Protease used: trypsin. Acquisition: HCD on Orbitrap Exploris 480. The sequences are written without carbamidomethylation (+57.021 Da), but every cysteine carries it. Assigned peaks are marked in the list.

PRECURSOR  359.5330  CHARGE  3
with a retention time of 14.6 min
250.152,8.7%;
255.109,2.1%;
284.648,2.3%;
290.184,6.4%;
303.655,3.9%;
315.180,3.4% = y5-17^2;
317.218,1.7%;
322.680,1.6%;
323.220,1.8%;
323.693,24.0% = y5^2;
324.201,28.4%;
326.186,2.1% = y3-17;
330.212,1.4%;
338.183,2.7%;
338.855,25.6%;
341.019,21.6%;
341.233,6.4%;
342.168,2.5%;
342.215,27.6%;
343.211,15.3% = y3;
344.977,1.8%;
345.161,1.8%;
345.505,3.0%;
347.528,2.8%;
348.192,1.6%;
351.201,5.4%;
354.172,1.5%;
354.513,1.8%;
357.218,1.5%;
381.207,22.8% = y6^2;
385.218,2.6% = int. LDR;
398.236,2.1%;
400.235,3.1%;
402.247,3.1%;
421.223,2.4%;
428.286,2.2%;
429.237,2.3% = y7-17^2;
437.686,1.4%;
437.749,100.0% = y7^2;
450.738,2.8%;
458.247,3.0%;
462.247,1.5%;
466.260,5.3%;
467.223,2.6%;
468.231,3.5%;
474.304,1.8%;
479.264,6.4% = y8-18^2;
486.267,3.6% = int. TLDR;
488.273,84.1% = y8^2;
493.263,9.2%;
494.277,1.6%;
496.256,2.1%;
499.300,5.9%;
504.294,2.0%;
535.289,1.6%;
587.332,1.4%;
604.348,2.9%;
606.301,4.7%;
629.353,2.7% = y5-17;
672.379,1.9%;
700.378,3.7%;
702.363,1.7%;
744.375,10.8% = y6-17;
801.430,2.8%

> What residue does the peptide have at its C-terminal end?
R (arginine).

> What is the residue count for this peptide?
It contains 9 residues.

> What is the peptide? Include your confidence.
TTLDRFPAR
Estimated confidence: confident
Alternatives: none

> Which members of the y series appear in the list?
y3, y5, y6, y7 and y8.

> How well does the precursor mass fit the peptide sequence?
Computed m/z 359.5331, giving -0.3 ppm error.